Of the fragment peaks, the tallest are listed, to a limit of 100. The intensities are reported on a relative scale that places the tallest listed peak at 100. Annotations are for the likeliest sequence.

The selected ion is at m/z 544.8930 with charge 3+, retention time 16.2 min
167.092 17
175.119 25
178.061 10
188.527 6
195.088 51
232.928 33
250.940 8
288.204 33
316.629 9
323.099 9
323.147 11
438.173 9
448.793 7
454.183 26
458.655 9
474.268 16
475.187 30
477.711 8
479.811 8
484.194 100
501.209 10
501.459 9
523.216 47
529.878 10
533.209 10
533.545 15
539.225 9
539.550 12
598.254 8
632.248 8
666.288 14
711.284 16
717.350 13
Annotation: 167.092 is a2; 175.119 is y1; 195.088 is b2; 288.204 is y2; 323.147 is b3; 438.173 is b4; 458.655 is b8^2; 474.268 is y4; 475.187 is y8-H2O^2; 484.194 is y8^2; 598.254 is y10^2; 666.288 is b6; 711.284 is y12-NH3^2; 717.350 is y6
Top hit: GHQDLDPDNEGELR and a calcium ion in place of two protons (+37.947 Da), position not fixed by the fragments
Posterior probability: 90%
Protein: Zinc transporter ZIP10 (SLC39A10, Q9ULF5)
Taxon: Homo sapiens
Observed mass: 1631.657 Da

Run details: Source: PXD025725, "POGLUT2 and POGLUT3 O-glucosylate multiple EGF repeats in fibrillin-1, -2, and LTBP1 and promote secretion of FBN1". Source species: Homo sapiens. Sample details: strain: HEK293T; material: recombinant protein purified from conditioned medium; genotype: wild type; protein: FBN2 N-terminal fragment. Cleavage enzyme: trypsin. Fragmentation was carried out by HCD, with Q Exactive as the instrument.